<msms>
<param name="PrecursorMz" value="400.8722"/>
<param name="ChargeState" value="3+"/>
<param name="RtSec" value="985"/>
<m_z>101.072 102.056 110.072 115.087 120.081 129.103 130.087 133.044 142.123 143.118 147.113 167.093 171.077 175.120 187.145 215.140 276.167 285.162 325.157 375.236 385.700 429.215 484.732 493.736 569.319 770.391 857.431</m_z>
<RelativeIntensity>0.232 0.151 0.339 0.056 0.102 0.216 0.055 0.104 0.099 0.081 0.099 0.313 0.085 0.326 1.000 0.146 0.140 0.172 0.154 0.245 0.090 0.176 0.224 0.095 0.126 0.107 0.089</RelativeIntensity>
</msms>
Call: TLESSNH(+57.02)VTR
Confidence in the match: fairly high
Modifications: carbamidomethylation on H7; Elemental formula: C48H81N17O19; Calculated monoisotopic mass: 1199.5895 Da; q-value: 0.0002; Measured neutral mass: 1199.595 Da; Order not shown by the fragments: T1-L2, S5-N6
Identified fragments:
102.056  imm E
110.072  imm H
175.120  y1
187.145  a2
215.140  b2
276.167  y2
285.162  y4++
375.236  y3
385.700  y6++
429.215  y7++
484.732  y8-H2O++
493.736  y8++
569.319  y4
770.391  y6
857.431  y7

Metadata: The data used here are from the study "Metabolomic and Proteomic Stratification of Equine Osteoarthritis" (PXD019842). Sample species: Equus caballus. The sample: material: synovial fluid; extract: native (no depletion). Protein cleavage by trypsin. Tandem mass spectra were obtained on Q Exactive.